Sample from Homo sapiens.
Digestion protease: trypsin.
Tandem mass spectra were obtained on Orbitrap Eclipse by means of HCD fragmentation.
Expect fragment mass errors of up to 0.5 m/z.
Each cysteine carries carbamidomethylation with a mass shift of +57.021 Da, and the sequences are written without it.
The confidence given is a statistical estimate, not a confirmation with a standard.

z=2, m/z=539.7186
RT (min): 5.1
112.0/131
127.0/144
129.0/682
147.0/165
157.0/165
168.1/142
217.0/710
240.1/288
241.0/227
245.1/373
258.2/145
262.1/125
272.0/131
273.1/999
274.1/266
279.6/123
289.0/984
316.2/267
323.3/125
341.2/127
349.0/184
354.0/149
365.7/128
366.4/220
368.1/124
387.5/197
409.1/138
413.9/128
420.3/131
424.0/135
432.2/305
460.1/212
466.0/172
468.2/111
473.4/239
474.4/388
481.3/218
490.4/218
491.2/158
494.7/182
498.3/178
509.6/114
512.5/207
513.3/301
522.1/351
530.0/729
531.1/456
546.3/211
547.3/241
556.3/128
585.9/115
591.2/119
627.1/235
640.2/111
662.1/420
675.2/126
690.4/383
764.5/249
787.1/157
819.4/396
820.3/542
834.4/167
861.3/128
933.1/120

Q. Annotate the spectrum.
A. 147.0 [y_1 +K], 490.4 [y_5], 547.3 [y_6 +G], 662.1 [y_7 +D], 834.4 [y_9 +AT], 245.1 [b_2 +DE], 316.2 [b_3 +A], 129.0 [y_1-H2O], 217.0 [a_2]

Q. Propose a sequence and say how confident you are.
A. DEATDGGGDNK
Assignment confidence: secure, 98%

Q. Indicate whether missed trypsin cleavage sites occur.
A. No missed cleavages.

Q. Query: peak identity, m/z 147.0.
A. The annotation at m/z 147.0 is y_1, which stands for the last residue (K), charge 1+.

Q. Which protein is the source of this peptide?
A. Chromodomain-helicase-DNA-binding protein 4 (CHD4, Q14839), residues 1229 to 1239.

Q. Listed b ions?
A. b2 and b3.